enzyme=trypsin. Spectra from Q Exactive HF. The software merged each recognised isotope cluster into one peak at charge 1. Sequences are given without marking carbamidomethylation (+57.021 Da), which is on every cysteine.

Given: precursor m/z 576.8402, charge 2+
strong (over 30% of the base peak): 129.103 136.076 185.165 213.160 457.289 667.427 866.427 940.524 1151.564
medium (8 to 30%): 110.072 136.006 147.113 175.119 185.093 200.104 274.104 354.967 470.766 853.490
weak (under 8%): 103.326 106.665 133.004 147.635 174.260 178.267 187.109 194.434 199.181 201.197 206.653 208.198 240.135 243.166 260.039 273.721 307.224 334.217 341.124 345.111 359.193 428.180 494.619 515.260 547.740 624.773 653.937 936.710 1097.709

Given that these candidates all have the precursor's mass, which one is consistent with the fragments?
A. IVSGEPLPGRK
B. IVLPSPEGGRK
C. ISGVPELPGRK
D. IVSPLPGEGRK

A; IVSGEPLPGRK.

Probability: 0.99
Assignments: y(1) +K (147.113), y(4) +PGR (457.289), y(6) +PL (667.427), y(6)++ (334.217), y(8) +GE (853.490), y(9) +S (940.524), y(9)++ (470.766), b(2) +IV (213.160), y(1)-H2O (129.103), a(2) (185.165), internal VS (187.109), internal SGE (274.104)